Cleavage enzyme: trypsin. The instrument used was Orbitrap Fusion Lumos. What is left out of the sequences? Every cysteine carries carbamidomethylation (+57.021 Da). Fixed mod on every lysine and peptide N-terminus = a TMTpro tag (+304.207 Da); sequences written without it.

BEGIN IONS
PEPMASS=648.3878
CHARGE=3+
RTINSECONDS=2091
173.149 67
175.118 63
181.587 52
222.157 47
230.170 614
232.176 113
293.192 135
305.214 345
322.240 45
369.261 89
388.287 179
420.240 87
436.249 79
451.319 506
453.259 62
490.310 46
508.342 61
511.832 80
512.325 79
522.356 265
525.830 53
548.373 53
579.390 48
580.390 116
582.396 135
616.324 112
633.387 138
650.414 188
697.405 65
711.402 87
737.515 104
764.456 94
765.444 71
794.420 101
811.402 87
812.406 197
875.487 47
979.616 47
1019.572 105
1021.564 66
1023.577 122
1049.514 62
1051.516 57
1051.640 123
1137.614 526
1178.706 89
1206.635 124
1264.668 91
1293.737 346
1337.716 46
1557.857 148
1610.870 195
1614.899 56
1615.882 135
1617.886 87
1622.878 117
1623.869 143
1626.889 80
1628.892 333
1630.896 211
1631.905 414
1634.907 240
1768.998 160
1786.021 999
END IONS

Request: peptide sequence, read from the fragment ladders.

With m/z 648.3878 and charge 3+, the precursor has a neutral mass of 1942.142 Da.

y ions read from the C-terminal end; the starting point is water plus a proton (19.018):
y1 451.319: +432.301 = K(+304.21)
y2 522.356: +71.037 = A
y3 650.414: +128.058 = Q
y4 764.456: +114.042 = N
y 1206.635: +442.179 = an unassigned stretch
Beyond the last y ion, up to the whole peptide (MH+): 736.51 = K(+304.21) with the terminal +304.21

The b ladder begins at 1.007 (a proton) and is read from the N-terminus:
b1 737.515: +736.508 = K(+304.21) with the terminal +304.21
b 1051.640: +314.125 = maybe Q + W; order not shown
b 1293.737: +242.097 = maybe N + Q; order not shown
MH+ - H2O - last b ion: 631.40 = an unassigned stretch

The complement of y 764.456 lies 128.06 from b 1051.640: Q

Together the steps give K{314.125}QNQAK, with each open stretch written as its mass.

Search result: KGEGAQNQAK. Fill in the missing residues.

- GEGA: calculated 314.123, observed 314.125
Whole peptide: calculated 1942.142 Da, measured 1942.142.

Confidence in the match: secure, 99%
What each peak is: 305.21 (whole tag) | 369.26 (b1(2+)) | 451.32 (y1) | 522.36 (y2) | 633.39 (y3-17) | 650.41 (y3) | 711.40 (b8(2+)) | 737.52 (b1) | 764.46 (y4) | 875.49 (y5-17) | 1051.64 (b5) | 1206.64 (y9) | 1293.74 (b7)